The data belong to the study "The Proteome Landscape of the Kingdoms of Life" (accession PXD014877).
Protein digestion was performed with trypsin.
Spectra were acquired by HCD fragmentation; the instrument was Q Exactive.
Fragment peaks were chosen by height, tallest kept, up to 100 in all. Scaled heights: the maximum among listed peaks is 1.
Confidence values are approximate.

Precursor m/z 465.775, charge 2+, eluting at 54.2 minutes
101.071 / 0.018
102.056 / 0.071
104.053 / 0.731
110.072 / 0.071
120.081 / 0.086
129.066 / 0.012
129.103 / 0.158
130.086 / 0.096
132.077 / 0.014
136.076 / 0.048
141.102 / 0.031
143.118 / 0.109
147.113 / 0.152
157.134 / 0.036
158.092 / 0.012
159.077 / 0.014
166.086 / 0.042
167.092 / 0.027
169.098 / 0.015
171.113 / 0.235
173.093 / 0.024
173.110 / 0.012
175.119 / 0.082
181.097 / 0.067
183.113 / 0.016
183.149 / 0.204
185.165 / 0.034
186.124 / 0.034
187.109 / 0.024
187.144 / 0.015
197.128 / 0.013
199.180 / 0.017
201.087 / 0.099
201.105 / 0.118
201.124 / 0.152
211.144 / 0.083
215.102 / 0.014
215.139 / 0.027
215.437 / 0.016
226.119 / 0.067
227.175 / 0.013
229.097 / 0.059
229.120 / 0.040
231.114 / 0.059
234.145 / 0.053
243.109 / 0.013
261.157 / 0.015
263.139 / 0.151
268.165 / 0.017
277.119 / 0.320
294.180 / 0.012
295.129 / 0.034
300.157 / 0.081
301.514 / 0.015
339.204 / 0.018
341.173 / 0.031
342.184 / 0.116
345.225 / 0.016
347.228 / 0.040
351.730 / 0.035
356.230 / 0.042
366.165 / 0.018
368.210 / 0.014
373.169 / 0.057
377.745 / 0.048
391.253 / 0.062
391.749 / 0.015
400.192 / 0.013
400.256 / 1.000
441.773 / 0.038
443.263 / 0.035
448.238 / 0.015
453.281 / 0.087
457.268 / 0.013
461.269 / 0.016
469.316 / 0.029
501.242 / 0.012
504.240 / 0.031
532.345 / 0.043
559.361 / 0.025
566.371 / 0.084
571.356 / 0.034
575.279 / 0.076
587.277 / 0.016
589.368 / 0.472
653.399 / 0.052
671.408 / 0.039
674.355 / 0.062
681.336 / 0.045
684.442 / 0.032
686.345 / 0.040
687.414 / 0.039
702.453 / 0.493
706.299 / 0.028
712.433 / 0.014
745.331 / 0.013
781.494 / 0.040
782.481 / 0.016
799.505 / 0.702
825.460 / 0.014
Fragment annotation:
- 147.113: y(1) +K
- 234.145: y(2) +S
- 347.228: y(3) +L
- 532.345: y(4) +K(+57.02)
- 589.368: y(5) +G
- 702.453: y(6) +L
- 351.730: y(6) 2+
- 799.505: y(7) +P
- 400.256: y(7) 2+
- 342.184: b(3) +MPL
- 129.103: y(1)-H2O
- 130.086: y(1)-NH3
- 571.356: y(5)-H2O
- 684.442: y(6)-H2O
- 781.494: y(7)-H2O
- 782.481: y(7)-NH3
- 391.253: y(7)-H2O 2+
- 201.105: a(2)
- 143.118: int. LG-CO
- 171.113: int. LG
- 183.113: int. LS-H2O
- 183.149: int. PL-CO
- 201.124: int. LS
- 211.144: int. PL
- 268.165: int. PLG
- 356.230: int. LGK(+57.02)
- 443.263: int. GK(+57.02)LS
- 453.281: int. PLGK(+57.02)
- 469.316: int. LGK(+57.02)L
- 653.399: int. PLGK(+57.02)LS
- 104.053: immonium M
Likeliest peptide: MPLGK(+57.02)LSK (fairly high)
Mods: carbamidomethylation on K5
Chemical formula: C41H75N11O11S
Calculated monoisotopic mass: 929.5368 Da
Matched intensity: 67%
Bonds covered: 7 of 7
Observed mass: 929.535 Da
Order not shown by the fragments: none